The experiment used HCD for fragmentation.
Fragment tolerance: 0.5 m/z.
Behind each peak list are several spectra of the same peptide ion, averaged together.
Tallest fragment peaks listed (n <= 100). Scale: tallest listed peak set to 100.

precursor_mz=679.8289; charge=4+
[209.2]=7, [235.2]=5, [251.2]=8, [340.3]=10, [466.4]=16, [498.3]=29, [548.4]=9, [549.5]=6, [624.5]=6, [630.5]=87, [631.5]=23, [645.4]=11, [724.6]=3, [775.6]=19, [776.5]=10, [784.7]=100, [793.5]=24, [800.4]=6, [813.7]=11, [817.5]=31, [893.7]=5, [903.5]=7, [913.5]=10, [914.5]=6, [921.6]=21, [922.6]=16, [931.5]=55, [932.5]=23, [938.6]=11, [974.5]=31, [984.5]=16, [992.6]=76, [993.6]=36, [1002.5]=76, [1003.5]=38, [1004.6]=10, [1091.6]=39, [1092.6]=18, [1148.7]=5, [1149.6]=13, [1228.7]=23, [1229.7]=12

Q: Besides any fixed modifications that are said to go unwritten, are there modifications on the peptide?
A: The answer is no.

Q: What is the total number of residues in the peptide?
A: Peptide length = 25 residues.

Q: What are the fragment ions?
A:
630.5 → y6+
793.5 → y7+ +Y
921.6 → y8+ +Q
992.6 → y9+ +A
1091.6 → y10+ +V
1228.7 → y11+ +H
784.7 → y14++ +PEI
893.7 → y16++ +AF
498.3 → b4+
645.4 → b5+ +F
817.5 → b7+ +GD
931.5 → b9+ +GG
466.4 → b9++
1002.5 → b10+ +A
1149.6 → b11+ +F
813.7 → b15++
800.4 → b7-NH3+
913.5 → b9-H2O+
984.5 → b10-H2O+
775.6 → y14-H2O++ or y7-H2O+
974.5 → y9-H2O+ or a10+
631.5 → y6+ 13C
922.6 → y8+ 13C
932.5 → b9+ 13C
993.6 → y9+ 13C
1003.5 → b10+ 13C
1229.7 → y11+ 13C

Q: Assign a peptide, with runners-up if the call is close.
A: RPEDFGDGGAFPEIHVAQYPLGMGR (0.99)

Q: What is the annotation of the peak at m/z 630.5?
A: The signal at m/z 630.5 is annotated y6+: the last 6 residues (PLGMGR), charge 1+.

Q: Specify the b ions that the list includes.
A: b4, b5, b7, b9, b10, b11 and b15.

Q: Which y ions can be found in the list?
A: y6, y7, y8, y9, y10, y11, y14 and y16.